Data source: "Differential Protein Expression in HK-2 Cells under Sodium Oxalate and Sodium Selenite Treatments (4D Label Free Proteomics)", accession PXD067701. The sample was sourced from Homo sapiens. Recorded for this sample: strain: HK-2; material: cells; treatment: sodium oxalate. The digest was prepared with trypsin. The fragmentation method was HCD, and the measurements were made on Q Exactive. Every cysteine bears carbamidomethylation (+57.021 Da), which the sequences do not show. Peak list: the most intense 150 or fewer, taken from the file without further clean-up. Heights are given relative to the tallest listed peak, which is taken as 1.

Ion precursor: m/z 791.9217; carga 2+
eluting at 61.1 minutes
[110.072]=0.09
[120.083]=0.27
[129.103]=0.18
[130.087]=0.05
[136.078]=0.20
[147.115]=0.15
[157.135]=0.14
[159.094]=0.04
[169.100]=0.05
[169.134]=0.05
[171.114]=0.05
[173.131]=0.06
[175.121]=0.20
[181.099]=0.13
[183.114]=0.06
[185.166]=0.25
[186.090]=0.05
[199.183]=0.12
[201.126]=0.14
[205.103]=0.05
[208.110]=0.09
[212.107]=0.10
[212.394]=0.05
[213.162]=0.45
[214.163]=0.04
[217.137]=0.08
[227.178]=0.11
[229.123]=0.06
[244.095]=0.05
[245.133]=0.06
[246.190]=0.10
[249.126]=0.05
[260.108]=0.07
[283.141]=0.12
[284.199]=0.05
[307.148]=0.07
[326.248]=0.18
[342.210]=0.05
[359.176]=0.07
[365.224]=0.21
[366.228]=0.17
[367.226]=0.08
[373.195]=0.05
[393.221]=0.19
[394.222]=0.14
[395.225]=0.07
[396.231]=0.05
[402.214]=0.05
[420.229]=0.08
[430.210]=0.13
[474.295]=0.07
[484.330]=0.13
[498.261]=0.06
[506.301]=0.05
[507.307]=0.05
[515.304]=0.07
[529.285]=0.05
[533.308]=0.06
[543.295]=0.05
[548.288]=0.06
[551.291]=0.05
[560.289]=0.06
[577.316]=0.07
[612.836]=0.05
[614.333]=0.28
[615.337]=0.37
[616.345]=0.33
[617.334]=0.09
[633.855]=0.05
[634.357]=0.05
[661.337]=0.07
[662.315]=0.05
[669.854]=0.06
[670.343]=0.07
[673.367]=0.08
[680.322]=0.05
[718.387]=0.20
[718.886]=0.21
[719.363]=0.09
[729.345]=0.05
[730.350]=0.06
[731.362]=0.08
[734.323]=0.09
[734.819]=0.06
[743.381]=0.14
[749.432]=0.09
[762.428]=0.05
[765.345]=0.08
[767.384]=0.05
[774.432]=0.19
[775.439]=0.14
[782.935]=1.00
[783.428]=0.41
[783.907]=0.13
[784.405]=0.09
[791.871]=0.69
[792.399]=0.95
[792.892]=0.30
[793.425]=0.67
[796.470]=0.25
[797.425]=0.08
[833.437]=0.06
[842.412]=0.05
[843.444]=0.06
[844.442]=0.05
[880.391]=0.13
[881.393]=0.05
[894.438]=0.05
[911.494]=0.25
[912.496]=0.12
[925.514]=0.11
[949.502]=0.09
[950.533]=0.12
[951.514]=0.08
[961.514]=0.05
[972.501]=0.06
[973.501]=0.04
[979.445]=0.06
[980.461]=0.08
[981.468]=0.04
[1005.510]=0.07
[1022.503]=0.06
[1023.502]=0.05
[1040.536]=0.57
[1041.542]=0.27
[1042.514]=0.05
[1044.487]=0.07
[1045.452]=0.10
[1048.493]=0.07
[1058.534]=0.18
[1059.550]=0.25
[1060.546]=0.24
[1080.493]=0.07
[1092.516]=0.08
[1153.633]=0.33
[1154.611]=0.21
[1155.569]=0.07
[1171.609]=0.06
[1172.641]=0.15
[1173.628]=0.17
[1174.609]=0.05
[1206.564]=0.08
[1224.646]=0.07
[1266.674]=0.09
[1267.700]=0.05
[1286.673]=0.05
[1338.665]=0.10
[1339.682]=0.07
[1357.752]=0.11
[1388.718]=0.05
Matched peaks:
175.12  y_1 +R
560.29  y_4 +QWA
673.37  y_5 +L
774.43  y_6 +T
911.49  y_7 +H
1040.54  y_8 +E
1153.63  y_9 +I
577.32  y_9++
1224.65  y_10 +A
612.84  y_10++
1338.67  y_11 +N
669.85  y_11++
718.39  y_12++ +P
245.13  b_2 +FP
359.18  b_3 +N
430.21  b_4 +A
543.30  b_5 +I
1022.50  y_8-H2O
661.34  y_11-NH3++
1005.51  b_9-H2O
217.14  a_2
402.21  a_4
515.30  a_5
283.14  int(PNA)
529.29  int(TLQW)
110.07  H immonium
120.08  F immonium
159.09  W immonium
718.89  y_12++ isotope
775.44  y_6 isotope
912.50  y_7 isotope
1023.50  y_8-H2O isotope
1041.54  y_8 isotope
Peptide: FPNAIEHTLQWAR [secure, 99%]
Modifications: none; Elemental formula: C73H107N21O19; Monoisotopic mass: 1581.8052 Da; Precursor mass error: +14.9 ppm; Intensity explained: 22%; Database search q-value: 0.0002; Protein: Ubiquitin-like modifier-activating enzyme 1 (UBA1, P22314); Location: 637-649; Species: Homo sapiens; Cleavage: one end was not made by the enzyme